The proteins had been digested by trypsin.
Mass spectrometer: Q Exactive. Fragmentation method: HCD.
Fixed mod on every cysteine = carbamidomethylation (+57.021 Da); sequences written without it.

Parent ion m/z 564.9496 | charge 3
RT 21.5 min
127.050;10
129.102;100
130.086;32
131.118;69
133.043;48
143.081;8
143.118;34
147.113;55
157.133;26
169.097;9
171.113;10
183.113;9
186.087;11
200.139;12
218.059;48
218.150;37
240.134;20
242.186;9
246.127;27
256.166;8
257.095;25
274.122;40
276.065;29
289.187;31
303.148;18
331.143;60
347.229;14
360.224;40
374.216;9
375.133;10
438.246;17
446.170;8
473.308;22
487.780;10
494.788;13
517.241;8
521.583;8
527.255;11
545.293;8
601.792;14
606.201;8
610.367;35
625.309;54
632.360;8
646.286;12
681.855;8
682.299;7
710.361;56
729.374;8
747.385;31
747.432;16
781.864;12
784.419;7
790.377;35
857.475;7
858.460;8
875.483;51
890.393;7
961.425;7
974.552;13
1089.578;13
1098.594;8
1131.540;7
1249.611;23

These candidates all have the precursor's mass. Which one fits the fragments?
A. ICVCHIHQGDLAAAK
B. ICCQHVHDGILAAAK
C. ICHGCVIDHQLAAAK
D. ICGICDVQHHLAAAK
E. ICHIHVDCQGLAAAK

Candidate D. In terms of matched b and y ions, the counts are 8 for A, 8 for B, 8 for C, 21 for D and 8 for E.

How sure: confident, 99%
Labelled peaks: 129.102 (y1-H2O), 130.086 (y1-NH3), 133.043 (imm. C(cam)), 143.081 (internal AA), 143.118 (internal GI-CO), 147.113 (y1), 171.113 (internal GI), 200.139 (y2-H2O), 218.059 (internal CG), 218.150 (y2), 246.127 (a2), 256.166 (internal LAA), 274.122 (b2), 276.065 (internal CD), 289.187 (y3), 303.148 (a3), 331.143 (b3), 360.224 (y4), 374.216 (y7 2+), 375.133 (internal CDV), 438.246 (y8 2+), 446.170 (internal GICD), 473.308 (y5), 487.780 (y9 2+), 527.255 (y14 3+), 545.293 (y10 2+), 610.367 (y6), 625.309 (y11 2+), 681.855 (y12 2+), 710.361 (y13 2+), 747.432 (y7), 781.864 (y14-NH3 2+), 790.377 (y14 2+), 858.460 (y8-NH3), 875.483 (y8), 974.552 (y9), 1089.578 (y10), 1249.611 (y11)